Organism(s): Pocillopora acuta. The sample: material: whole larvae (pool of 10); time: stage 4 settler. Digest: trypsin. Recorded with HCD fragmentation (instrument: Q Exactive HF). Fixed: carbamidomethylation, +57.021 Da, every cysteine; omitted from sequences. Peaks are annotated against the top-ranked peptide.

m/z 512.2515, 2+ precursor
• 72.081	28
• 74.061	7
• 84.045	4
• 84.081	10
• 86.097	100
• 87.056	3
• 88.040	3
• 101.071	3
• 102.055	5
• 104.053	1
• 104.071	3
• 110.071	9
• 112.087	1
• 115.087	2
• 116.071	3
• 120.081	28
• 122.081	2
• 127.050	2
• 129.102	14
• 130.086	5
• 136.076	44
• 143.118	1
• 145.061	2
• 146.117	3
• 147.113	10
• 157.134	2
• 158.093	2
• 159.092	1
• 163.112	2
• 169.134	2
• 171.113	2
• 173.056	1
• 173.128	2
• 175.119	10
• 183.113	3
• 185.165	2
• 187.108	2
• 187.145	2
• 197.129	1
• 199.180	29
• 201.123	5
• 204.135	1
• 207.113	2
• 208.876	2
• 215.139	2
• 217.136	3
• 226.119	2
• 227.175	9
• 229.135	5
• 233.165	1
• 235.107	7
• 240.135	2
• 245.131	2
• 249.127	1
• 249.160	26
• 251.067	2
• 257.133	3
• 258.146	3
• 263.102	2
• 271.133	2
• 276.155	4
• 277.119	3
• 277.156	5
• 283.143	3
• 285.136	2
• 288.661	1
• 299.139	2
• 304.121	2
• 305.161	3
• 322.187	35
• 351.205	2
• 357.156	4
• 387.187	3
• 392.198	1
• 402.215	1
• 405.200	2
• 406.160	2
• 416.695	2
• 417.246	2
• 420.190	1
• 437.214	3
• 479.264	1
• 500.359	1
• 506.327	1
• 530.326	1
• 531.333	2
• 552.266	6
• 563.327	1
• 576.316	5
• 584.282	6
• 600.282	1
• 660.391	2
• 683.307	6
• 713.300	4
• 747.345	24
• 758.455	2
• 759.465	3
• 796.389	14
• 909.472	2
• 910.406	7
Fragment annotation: immonium L/I at 86.097, immonium D at 88.040, immonium R-NH3 at 112.087, immonium F at 120.081, immonium Y at 136.076, y1-NH3 at 158.093, y1 at 175.119, int(FD-CO) at 235.107, a2 at 249.160, int(FD) at 263.102, b2 at 277.156, y2-NH3 at 305.161, y2 at 322.187, y3-NH3 at 420.190, y3 at 437.214, y4 at 584.282, y5 at 747.345, y6 at 910.406
Peptide: LYYFDFR
Match confidence: 0.99
Other candidates: n/a
Mods: none; Calculated mass: 1022.4862 Da; Explained intensity: 50%; Cleavages seen: 6 of 6; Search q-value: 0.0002